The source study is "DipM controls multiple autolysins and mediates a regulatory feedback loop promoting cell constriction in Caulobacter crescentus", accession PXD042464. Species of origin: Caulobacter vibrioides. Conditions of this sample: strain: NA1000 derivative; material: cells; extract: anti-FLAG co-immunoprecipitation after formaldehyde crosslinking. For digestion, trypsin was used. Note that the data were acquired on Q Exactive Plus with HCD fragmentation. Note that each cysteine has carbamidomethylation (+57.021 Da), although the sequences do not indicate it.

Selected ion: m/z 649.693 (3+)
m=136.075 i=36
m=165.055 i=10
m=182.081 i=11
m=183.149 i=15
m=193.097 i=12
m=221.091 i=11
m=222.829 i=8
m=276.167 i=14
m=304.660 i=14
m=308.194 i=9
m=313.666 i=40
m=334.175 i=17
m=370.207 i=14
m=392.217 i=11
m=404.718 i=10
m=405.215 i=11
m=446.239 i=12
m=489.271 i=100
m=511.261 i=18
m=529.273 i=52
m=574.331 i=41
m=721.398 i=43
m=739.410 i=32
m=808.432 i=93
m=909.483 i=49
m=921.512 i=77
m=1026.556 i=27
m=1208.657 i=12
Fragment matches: y7 (808.432), y8 (921.512), b5 (529.273), b9-18 (909.483), y6 (721.398), y5 (574.331), b6^2 (313.666), b7 (739.410), b10 (1026.556), b5-18 (511.261), b7^2 (370.207), b6-18^2 (304.660), y2 (276.167), internal FGQL (446.239), y11 (1208.657), b8-17^2 (405.215), y7^2 (404.718)
Top candidate: RGDVTPISTVLSFGQLTR [0.90]
Monoisotopic mass: 1946.0585 Da; Explained intensity: 70%; Bonds covered: 8 of 17; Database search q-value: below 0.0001; Source protein: Rhamnosyl transferase (CCNA_00497, A0A0H3C6Z5); Residues: 150-167